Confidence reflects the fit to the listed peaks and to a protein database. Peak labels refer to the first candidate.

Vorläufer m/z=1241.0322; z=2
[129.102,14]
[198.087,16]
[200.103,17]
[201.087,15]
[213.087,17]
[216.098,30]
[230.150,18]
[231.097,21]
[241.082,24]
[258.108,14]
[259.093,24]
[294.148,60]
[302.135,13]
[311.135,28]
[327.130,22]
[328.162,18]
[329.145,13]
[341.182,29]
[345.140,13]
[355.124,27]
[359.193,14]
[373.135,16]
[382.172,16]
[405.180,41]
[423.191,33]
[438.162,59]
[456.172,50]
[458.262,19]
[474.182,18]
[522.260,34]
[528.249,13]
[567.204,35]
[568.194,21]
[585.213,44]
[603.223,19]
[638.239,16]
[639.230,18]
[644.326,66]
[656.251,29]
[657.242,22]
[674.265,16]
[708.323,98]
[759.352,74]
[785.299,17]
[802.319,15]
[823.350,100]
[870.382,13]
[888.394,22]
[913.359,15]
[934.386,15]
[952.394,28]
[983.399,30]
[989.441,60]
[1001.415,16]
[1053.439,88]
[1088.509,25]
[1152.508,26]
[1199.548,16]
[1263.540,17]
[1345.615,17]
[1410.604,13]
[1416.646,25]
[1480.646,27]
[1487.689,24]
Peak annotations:
* 294.148 = y2 +M[Oxidation]K
* 423.191 = y3 +E
* 522.260 = y4 +V
* 708.323 = y6 +GE
* 823.350 = y7 +N[Deamidated]
* 952.394 = y8 +E
* 1053.439 = y9 +T
* 1152.508 = y10 +V
* 1480.646 = y13 +AEQ
* 259.093 = b2 +EE
* 373.135 = b3 +N
* 474.182 = b4 +T
* 603.223 = b5 +E
* 674.265 = b6 +A
* 802.319 = b7 +Q
* 1001.415 = b9 +QA
* 129.102 = y1-H2O
* 230.150 = y2-CH4SO
* 359.193 = y3-CH4SO
* 405.180 = y3-H2O
* 458.262 = y4-CH4SO
* 644.326 = y6-CH4SO
* 759.352 = y7-CH4SO
* 888.394 = y8-CH4SO
* 934.386 = y8-H2O
* 989.441 = y9-CH4SO
* 1088.509 = y10-CH4SO
* 1263.540 = y11-NH3
* 1345.615 = y12-CH4SO
* 1416.646 = y13-CH4SO
* 1487.689 = y14-CH4SO
* 241.082 = b2-H2O
* 355.124 = b3-H2O
* 456.172 = b4-H2O
* 585.213 = b5-H2O
* 656.251 = b6-H2O
* 657.242 = b6-NH3
* 785.299 = b7-NH3
* 913.359 = b8-NH3
* 983.399 = b9-H2O
* 1410.604 = b13-H2O
* 231.097 = a2
* 345.140 = a3
* 198.087 = int(NT-H2O)
* 200.103 = int(AQ)
* 201.087 = int(EA)
* 216.098 = int(NT)
* 258.108 = int(EQ)
* 302.135 = int(TEA)
* 311.135 = int(EAQ-H2O)
* 328.162 = int(AQQ)
* 329.145 = int(EAQ)
Peptide matches: {"EENTEAQQAAEQVTEN[Deamidated]GEVEM[Oxidation]K": 0.99}
Precursor mass error: +0.1 ppm
Share of listed intensity explained: 85%
Cleavages seen: 15 of 21
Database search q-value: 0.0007
Order not shown by the fragments: Q8-A9, A10-Q12, G17-E18, M21-K22

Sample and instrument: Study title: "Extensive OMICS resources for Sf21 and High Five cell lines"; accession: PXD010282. The study's record names Spodoptera frugiperda and Trichoplusia ni. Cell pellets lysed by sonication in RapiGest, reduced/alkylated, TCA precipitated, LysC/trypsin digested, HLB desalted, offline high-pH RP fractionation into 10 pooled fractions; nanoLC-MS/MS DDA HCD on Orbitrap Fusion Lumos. Sample details: strain: Sf21; material: cells; extract: tryptic peptides, high pH reversed-phase prefractionated; method: MaxQuant Andromeda peak list, HCD FTMS. Digestion: trypsin. Fragments with a clear isotope pattern were recalculated as singly charged ions.